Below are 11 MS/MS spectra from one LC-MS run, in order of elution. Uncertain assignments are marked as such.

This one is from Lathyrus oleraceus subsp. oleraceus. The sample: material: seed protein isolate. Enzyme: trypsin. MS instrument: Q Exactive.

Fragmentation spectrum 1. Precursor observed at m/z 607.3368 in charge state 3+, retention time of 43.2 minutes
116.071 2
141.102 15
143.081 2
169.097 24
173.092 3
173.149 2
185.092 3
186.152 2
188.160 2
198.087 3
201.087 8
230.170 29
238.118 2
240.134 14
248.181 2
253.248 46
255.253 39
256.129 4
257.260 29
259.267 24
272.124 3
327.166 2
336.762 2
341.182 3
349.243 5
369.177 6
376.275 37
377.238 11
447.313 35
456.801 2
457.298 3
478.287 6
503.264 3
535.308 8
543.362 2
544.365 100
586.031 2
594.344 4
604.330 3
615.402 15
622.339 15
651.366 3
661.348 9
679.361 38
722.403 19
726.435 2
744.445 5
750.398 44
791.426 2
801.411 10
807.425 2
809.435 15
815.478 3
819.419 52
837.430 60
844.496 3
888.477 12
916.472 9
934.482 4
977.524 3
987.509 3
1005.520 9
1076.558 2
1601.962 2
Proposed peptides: no reliable match
Measured neutral mass: 1818.989 Da

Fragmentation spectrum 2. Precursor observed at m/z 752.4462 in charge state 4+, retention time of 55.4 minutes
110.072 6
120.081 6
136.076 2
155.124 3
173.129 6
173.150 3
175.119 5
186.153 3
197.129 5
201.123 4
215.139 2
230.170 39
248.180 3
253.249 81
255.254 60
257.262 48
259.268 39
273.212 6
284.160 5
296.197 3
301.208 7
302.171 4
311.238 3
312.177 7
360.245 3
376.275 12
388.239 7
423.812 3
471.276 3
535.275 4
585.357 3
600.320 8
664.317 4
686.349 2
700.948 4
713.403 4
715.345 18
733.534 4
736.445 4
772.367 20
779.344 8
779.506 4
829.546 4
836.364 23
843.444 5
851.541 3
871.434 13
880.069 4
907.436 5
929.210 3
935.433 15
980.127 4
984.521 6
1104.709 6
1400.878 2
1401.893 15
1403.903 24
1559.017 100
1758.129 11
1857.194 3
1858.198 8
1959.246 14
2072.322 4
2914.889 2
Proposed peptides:
- (tmt)-ASM(ox)EN(deam)GVLTVTVPK(tmt)EEIK(tmt)K(tmt) | very high
Modifications: a TMT 6/10/11-plex tag on the N-terminus, oxidation on M3, deamidation on N5, a TMT 6/10/11-plex tag on K14, a TMT 6/10/11-plex tag on K18 and a TMT 6/10/11-plex tag on K19 | Calculated mass: 3005.7494 Da | Measured neutral mass: 3005.756 Da
Assigned peaks:
376.275 y1
733.534 y2
423.812 y3++
1104.709 y5
1559.017 y7
829.546 y8++
880.069 y9++
1858.198 y10
1959.246 y11
980.127 y11++
2072.322 y12
301.208 b1
388.239 b2
535.275 b3
664.317 b4
779.344 b5
836.364 b6
935.433 b7
471.276 b3-CH4SO
600.320 b4-CH4SO
715.345 b5-CH4SO
772.367 b6-CH4SO
871.434 b7-CH4SO
984.521 b8-CH4SO
273.212 a1
360.245 a2
907.436 a7
736.445 precursor-CH4SO++++
284.160 int TVT-H2O
302.171 int TVT
713.403 int PK(tmt)EE
230.170 cleaved tag

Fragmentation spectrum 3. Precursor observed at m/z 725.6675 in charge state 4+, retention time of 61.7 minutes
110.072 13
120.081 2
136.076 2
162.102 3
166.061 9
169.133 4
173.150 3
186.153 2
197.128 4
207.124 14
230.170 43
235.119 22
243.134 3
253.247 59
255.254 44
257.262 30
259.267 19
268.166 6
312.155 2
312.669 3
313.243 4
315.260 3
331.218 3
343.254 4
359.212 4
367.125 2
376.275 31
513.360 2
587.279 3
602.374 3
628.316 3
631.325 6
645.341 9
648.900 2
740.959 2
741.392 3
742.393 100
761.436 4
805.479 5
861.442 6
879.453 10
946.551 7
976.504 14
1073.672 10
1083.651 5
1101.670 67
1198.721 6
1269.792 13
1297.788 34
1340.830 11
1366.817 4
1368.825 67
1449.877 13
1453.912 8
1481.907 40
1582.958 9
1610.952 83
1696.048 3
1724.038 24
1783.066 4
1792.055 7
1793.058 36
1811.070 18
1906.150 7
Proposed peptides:
- (tmt)-ENGTLK(tmt)PVAIELSLPHPD(-h2o)GDK(tmt) | low
- (tmt)-ENGTLK(tmt)PVAIELSLPHPDGD(-h2o)K(tmt) | low
Measured neutral mass: 2898.641 Da
Assigned peaks (first sequence):
376.275 y1
645.341 y4
742.393 y5
879.453 y6
976.504 y7
359.212 b1
631.325 b4
1101.670 b6
1198.721 b7
1297.788 b8
1368.825 b9
1481.907 b10
1610.952 b11
1724.038 b12
1811.070 b13
628.316 y4-NH3
861.442 y6-H2O
1083.651 b6-H2O
1793.058 b13-H2O
1906.150 b14-H2O
331.218 a1
1073.672 a6
1269.792 a8
1340.830 a9
1453.912 a10
1582.958 a11
1696.048 a12
1783.066 a13
169.133 int PV-CO
197.128 int PV
207.124 int PH-CO
235.119 int PH
243.134 int IE
268.166 int PVA
367.125 int PD(-h2o)GD
110.072 imm H
230.170 cleaved tag

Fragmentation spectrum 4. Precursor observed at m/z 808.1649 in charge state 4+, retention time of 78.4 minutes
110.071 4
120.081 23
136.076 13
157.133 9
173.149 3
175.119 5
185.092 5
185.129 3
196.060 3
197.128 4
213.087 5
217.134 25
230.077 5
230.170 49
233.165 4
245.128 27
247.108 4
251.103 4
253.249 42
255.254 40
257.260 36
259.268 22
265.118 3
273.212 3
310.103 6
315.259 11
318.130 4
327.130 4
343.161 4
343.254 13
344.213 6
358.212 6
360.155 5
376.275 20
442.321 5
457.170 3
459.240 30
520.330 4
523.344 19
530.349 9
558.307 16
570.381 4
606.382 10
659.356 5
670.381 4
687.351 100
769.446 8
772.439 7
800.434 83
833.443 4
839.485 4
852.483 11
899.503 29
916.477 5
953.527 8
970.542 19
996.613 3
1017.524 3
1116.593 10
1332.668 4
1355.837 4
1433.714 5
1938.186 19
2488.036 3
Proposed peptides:
- (tmt)-NDVELIAINDPFITTDYMTYM(ox)FK(tmt) picked at isotope +1 | high
Modifications: a TMT 6/10/11-plex tag on the N-terminus, oxidation on M21 and a TMT 6/10/11-plex tag on K23 | Calculated mass: 3227.6176 Da | Measured neutral mass: 3228.630 Da (M+1 peak)
Assigned peaks:
376.275 y1
523.344 y2
670.381 y3
833.443 y4
344.213 b1
459.240 b2
558.307 b3
687.351 b4
800.434 b5
606.382 y3-CH4SO
769.446 y4-CH4SO
916.477 y5-H2O
659.356 a4
772.439 a5
318.130 int TTD
327.130 int NDP
343.161 int IND
358.212 int PFI
360.155 int DPF
120.081 imm F
136.076 imm Y
230.170 cleaved tag

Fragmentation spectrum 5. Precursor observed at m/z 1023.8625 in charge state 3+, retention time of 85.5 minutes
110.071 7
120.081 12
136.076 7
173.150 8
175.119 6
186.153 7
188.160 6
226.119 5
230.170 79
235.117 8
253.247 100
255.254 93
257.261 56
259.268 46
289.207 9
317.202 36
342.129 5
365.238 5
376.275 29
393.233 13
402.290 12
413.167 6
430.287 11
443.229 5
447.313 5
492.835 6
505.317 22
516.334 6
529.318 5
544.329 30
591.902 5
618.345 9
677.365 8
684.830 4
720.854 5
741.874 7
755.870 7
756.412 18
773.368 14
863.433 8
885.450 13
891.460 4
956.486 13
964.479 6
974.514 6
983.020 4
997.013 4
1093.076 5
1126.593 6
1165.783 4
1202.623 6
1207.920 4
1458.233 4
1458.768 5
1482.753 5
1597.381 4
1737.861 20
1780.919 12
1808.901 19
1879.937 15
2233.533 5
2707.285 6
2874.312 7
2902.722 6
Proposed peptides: unknown
Measured neutral mass: 3068.566 Da

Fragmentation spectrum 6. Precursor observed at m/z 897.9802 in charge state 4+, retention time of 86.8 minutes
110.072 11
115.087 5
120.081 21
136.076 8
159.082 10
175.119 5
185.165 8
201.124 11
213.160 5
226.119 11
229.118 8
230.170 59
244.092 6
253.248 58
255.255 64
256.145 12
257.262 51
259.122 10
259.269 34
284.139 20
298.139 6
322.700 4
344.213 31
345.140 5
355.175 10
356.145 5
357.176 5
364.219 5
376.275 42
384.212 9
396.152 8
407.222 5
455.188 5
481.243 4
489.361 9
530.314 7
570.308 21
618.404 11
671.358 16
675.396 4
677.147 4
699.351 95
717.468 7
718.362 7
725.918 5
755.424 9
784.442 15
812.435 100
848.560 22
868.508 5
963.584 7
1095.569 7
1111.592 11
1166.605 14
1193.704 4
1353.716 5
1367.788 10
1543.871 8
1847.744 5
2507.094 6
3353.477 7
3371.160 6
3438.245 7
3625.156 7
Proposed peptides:
- (tmt)-NPEEIPWASTGADIIVESTGVFT(-h2o)DK(tmt)DK(tmt) | very low
- (tmt)-NPEEIPWASTGADIIVEST(-h2o)GVFTDK(tmt)DK(tmt) | very low
Measured neutral mass: 3587.892 Da
Assigned peaks (first sequence):
376.275 y1
848.560 y3
963.584 y4
675.396 y8++
725.918 y9++
344.213 b1
570.308 b3
699.351 b4
812.435 b5
1095.569 b7
1166.605 b8
671.358 a4
784.442 a5
244.092 int GAD
345.140 int TGAD
355.175 int PWA
356.145 int PEE
357.176 int GADI
120.081 imm F
230.170 cleaved tag

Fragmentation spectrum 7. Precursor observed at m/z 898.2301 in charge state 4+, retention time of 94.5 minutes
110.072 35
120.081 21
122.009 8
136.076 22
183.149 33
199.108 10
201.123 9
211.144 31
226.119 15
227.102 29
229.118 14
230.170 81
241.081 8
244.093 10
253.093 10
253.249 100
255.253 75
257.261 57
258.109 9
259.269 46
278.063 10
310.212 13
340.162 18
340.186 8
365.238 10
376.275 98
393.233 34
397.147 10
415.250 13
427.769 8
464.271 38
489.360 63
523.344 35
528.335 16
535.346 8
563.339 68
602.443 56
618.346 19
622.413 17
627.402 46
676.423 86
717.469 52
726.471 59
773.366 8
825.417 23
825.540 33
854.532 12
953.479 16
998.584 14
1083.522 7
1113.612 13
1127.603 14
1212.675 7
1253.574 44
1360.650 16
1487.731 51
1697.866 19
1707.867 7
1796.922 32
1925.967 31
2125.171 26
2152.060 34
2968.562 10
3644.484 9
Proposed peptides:
- (tmt)-YAVIC(mmts)QENGLVPIVEPEILVDGSHDILK(tmt) with a sodium ion in place of a proton (+21.982 Da) (unlocalised) | low
Measured neutral mass: 3588.891 Da
Assigned peaks:
376.275 y1
489.360 y2
602.443 y3
717.469 y4
854.532 y5
427.769 y5++
998.584 y7
1113.612 y8
1212.675 y9
393.233 b1
464.271 b2
563.339 b3
676.423 b4
825.417 b5
953.479 b6
1487.731 b11
1697.866 b13
1796.922 b14
1925.967 b15
2152.060 b17
365.238 a1
535.346 a3
183.149 int PI-CO
199.108 int EP-CO
201.123 int VE-CO
211.144 int PI
227.102 int EP
229.118 int VE
253.093 int HD
278.063 int C[+45.9877]Q
310.212 int LVP
340.186 int PEI
397.147 int DGSH
110.072 imm H
136.076 imm Y
230.170 cleaved tag

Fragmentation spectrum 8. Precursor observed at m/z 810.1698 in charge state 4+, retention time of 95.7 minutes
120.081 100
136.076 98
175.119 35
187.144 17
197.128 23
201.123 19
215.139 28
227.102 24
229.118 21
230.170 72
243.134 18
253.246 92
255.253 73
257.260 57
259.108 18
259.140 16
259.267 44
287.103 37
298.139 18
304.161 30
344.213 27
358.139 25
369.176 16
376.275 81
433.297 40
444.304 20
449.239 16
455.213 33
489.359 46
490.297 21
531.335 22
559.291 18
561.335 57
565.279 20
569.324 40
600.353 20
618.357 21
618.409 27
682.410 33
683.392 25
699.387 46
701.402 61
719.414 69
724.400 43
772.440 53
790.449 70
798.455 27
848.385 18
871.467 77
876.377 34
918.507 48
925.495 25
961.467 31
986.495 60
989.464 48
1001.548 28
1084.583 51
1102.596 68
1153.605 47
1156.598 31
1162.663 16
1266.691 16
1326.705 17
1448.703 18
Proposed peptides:
- (tmt)-TLSSTAQTTIEIDSLFEGIDFYSPITR picked at isotope +3 | high
Modifications: a TMT 6/10/11-plex tag on the N-terminus | Calculated mass: 3233.6546 Da | Measured neutral mass: 3236.650 Da (M+3 peak)
Assigned peaks:
175.119 y1
444.304 b2
531.335 b3
719.414 b5
790.449 b6
918.507 b7
259.140 y2-NH3
600.353 b4-H2O
701.402 b5-H2O
772.440 b6-H2O
1001.548 b8-H2O
1102.596 b9-H2O
120.081 imm F
136.076 imm Y
230.170 cleaved tag

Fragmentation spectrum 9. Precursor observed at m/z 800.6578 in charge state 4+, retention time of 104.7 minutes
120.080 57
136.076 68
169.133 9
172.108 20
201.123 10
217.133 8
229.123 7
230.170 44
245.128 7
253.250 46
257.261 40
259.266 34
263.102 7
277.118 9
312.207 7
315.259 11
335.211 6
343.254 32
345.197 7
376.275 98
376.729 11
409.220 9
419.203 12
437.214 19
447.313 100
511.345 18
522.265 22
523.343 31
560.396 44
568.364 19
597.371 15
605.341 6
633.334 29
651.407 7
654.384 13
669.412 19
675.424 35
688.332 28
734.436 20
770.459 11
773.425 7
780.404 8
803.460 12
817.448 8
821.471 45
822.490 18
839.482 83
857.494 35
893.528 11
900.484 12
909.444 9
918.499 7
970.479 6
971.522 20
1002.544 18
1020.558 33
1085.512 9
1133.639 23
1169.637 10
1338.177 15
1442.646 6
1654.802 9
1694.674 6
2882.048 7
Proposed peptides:
- (tmt)-N(deam)DVELVAINDPFITTDYMTYMFK(tmt) | high
Modifications: a TMT 6/10/11-plex tag on the N-terminus, deamidation on N1 and a TMT 6/10/11-plex tag on K23 | Calculated mass: 3198.5911 Da | Measured neutral mass: 3198.602 Da
Assigned peaks:
376.275 y1
523.343 y2
654.384 y3
817.448 y4
918.499 y5
345.197 b1
688.332 b4
900.484 b6
971.522 b7
120.080 imm F
136.076 imm Y
230.170 cleaved tag

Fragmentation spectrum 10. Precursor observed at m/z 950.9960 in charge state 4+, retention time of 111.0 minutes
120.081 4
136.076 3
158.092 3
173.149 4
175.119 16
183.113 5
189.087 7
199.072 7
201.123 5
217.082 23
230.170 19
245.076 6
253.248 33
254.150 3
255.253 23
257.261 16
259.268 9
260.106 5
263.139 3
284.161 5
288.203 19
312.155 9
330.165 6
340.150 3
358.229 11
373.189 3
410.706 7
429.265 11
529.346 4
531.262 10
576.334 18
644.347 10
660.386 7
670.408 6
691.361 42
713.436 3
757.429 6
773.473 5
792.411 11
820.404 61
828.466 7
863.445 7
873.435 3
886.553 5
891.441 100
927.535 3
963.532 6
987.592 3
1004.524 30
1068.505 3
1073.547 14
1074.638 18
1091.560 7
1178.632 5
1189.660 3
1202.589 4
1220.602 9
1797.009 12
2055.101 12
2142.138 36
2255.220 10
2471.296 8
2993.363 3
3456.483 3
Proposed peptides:
- (tmt)-QAFDEAIAELDSLNEESYK(tmt)DSTLIMQLLR | moderate
Measured neutral mass: 3799.955 Da
Assigned peaks:
175.119 y1
288.203 y2
529.346 y4
660.386 y5
773.473 y6
886.553 y7
987.592 y8
1074.638 y9
1189.660 y10
1797.009 y13
963.532 y14++
2055.101 y15
358.229 b1
429.265 b2
576.334 b3
691.361 b4
820.404 b5
891.441 b6
1004.524 b7
158.092 y1-NH3
873.435 b6-H2O
792.411 a5
863.445 a6
183.113 int SL-H2O
189.087 int ST
199.072 int ES-H2O
201.123 int SL
217.082 int ES
245.076 int DE
260.106 int MQ
373.189 int IMQ
120.081 imm F
136.076 imm Y
230.170 cleaved tag

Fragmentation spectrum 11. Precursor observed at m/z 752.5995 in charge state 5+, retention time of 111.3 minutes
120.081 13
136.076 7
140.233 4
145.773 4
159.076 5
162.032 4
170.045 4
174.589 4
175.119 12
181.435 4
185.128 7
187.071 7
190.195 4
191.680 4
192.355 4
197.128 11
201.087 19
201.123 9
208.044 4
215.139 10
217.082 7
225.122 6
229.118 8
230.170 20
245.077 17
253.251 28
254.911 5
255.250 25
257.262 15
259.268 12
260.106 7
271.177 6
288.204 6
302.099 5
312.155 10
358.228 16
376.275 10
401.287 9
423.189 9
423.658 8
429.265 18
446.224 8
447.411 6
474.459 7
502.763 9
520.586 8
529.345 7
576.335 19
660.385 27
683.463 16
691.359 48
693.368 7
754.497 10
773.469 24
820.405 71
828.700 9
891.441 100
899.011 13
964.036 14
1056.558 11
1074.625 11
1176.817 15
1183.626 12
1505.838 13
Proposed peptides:
- (tmt)-QAFDEAIAELDTLGEESYK(tmt)DSTLIMQLLR picked at isotope +1 | very high
Modifications: a TMT 6/10/11-plex tag on the N-terminus and a TMT 6/10/11-plex tag on K19 | Calculated mass: 3756.9538 Da | Measured neutral mass: 3757.961 Da (M+1 peak)
Assigned peaks:
175.119 y1
288.204 y2
401.287 y3
529.345 y4
660.385 y5
773.469 y6
1074.625 y9
899.011 y13++
1056.558 y16++
358.228 b1
429.265 b2
576.335 b3
691.359 b4
820.405 b5
891.441 b6
271.177 y2-NH3
159.076 int GE-CO
185.128 int AI
187.071 int GE
197.128 int TL-H2O
201.087 int EA
201.123 int LD-CO
215.139 int TL
217.082 int DT
229.118 int LD
245.077 int DE
260.106 int MQ
120.081 imm F
136.076 imm Y
230.170 cleaved tag